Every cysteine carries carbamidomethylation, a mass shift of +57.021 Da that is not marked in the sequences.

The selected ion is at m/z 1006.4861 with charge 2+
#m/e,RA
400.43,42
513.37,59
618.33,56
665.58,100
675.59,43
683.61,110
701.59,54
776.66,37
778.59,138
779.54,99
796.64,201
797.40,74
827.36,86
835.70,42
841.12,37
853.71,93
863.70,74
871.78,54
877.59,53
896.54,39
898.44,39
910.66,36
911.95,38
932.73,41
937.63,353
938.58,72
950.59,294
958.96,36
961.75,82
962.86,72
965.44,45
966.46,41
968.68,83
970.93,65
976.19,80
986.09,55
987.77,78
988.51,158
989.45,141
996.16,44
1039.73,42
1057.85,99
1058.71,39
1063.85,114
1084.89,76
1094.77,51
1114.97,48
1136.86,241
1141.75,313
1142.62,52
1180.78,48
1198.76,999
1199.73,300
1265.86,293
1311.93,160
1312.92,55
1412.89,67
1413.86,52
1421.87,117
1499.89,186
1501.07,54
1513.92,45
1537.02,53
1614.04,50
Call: GATAVISTIGGFGTNEEMEK
Assignment confidence: almost certain
Calculated mass: 2010.9568 Da | Precursor mass error: +0.4 ppm | Backbone bonds with an ion: 9 of 19 | Order taken from the database: G1-V5, G11-F12, G13-T14, E16-K20
Annotation: y(5) at 665.58 | y(6) +N at 779.54 | y(8) +GT at 937.63 | y(10) +GF at 1141.75 | y(11) +G at 1198.76 | y(12) +I at 1311.93 | y(13) +T at 1412.89 | y(14) +S at 1499.89 | b(5) at 400.43 | b(8) +IST at 701.59 | b(10) +IG at 871.78 | y(11)-H2O at 1180.78 | b(8)-H2O at 683.61 | b(9)-H2O at 796.64 | b(10)-H2O at 853.71 | b(11)-H2O at 910.66 | b(12)-H2O at 1057.85 | y(8) 13C at 938.58 | b(12)-H2O 13C at 1058.71 | y(10) 13C at 1142.62 | y(11) 13C at 1199.73 | y(12) 13C at 1312.92 | y(13) 13C at 1413.86 | y(14) 13C at 1501.07

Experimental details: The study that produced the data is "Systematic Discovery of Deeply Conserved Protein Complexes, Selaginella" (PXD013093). The biological material was derived from Selaginella moellendorffii. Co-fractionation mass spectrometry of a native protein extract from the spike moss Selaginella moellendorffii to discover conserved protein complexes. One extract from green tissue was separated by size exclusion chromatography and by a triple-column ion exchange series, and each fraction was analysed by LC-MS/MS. Recorded for this sample: run type: fraction series; material: green tissue; extract: native protein extract, size exclusion chromatography; fraction: SEC fraction 33. The protein sample was treated with trypsin for digestion. Recorded on Orbitrap Fusion Lumos. The fragment scans are low resolution (about ±0.5 m/z).